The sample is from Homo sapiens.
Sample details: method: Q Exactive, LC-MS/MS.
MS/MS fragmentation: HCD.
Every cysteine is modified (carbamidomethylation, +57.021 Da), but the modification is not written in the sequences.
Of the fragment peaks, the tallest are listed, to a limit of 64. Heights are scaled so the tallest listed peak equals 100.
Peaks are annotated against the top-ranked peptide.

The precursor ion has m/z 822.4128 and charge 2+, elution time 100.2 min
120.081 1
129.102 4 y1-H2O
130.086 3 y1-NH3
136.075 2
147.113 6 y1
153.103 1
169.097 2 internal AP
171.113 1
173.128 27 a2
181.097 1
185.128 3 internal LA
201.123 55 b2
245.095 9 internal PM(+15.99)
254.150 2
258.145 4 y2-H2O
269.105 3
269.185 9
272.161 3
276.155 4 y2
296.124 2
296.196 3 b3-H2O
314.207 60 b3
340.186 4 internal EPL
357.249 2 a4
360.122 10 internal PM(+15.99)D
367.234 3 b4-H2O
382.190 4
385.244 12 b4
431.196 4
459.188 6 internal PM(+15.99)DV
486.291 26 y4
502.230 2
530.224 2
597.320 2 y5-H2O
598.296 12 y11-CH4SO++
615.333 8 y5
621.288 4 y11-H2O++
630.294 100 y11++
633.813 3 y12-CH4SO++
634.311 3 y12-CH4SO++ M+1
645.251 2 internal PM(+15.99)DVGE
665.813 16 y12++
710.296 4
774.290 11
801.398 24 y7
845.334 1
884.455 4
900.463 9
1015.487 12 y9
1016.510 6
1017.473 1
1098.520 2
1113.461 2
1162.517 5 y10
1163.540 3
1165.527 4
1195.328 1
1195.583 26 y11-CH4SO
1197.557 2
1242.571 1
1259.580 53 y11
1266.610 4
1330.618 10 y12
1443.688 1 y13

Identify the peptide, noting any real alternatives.
SLLAPM(+15.99)DVGEEPLEK, probability 0.99